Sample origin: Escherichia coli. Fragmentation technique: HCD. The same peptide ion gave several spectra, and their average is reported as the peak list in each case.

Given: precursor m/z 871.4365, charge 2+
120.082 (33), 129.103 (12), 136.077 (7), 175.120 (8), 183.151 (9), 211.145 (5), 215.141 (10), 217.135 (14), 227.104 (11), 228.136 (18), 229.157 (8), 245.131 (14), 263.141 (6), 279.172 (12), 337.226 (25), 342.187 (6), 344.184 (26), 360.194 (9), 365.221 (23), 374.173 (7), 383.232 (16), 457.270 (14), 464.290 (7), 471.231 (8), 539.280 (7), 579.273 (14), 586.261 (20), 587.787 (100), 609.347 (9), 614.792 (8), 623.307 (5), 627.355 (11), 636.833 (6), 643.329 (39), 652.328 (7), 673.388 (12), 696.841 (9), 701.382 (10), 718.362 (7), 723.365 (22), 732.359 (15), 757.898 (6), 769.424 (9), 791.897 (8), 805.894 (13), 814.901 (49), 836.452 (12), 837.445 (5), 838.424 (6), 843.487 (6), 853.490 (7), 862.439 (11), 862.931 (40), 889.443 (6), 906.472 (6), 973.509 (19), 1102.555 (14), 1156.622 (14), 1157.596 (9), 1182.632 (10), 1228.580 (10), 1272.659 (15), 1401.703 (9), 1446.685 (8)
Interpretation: NAREDRLFGDAFAFI, 99%
Explained intensity: 37%
Protein match: NAD(P)H-flavin reductase (fre, P0AEN1)
Residues: 219-233
Protein's organism: Escherichia coli
Ion assignments:
mz,ion
120.082,F immonium
279.172,y2+
342.187,b3+
471.231,b4+
579.273,b10-NH3++
586.261,b5+
587.787,b10++
614.792,b11-NH3++
623.307,b11++
696.841,b12++
732.359,b13++
805.894,b14++
837.445,b7-H2O+
838.424,b7-NH3+
862.439,precursor-H2O++
862.931,precursor-NH3++
1156.622,y10+
1228.580,b11-NH3+
1446.685,b13-NH3+